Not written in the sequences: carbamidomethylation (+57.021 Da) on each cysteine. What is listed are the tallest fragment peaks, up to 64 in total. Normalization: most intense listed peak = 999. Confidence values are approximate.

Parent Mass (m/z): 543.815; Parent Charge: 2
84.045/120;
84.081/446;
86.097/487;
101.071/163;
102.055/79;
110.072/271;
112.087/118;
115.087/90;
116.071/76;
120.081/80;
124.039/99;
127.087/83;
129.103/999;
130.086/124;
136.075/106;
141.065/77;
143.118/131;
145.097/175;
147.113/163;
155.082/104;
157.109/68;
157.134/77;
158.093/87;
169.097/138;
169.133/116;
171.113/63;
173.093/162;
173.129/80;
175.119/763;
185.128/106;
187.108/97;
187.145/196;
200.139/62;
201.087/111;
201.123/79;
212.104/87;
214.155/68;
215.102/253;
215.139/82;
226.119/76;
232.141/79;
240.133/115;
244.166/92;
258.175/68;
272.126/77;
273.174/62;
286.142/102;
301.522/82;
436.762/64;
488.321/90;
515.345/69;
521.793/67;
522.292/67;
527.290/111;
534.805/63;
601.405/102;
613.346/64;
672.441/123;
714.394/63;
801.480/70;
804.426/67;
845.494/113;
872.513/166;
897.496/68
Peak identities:
  147.113 y(1)
  488.321 y(5)
  601.405 y(6)
  672.441 y(7)
  801.480 y(8)
  872.513 y(9)
  436.762 y(9)++
  215.102 b(2)
  286.142 b(3)
  129.103 y(1)-H2O
  130.086 y(1)-NH3
  187.108 a(2)
  534.805 p-H2O++
  272.126 AEA internal
  84.045 imm. E-H2O
  84.081 imm. K-NH3
  86.097 imm. L/I
  102.055 imm. E
Top candidate: VDAEAIAAAKK
Certainty: confident, 99%
Mods: none; Elemental formula: C47H83N13O16; Share of listed intensity explained: 41%; Protein match: D-3-phosphoglycerate dehydrogenase (serA, A0ABY6IC59); Organism: Streptomyces peucetius; Order not fixed by the main ion series: V1-D2, A7-K10

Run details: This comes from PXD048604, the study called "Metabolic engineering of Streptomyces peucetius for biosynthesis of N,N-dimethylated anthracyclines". Material from Streptomyces peucetius subsp. caesius was analysed. The industrial Streptomyces peucetius strain G001 was engineered with aclarubicin and rhodomycin pathway genes and a dnrS deletion to produce N,N-dimethylated anthracyclines. Label-free quantitative proteomics of the engineered strain MAG304, grown in E1 medium and harvested after 2, 3 or 4 days, was used to check whether the P450 DoxA is abundant enough. The proteins underwent trypsin digestion. Instrument: Q Exactive HF, HCD.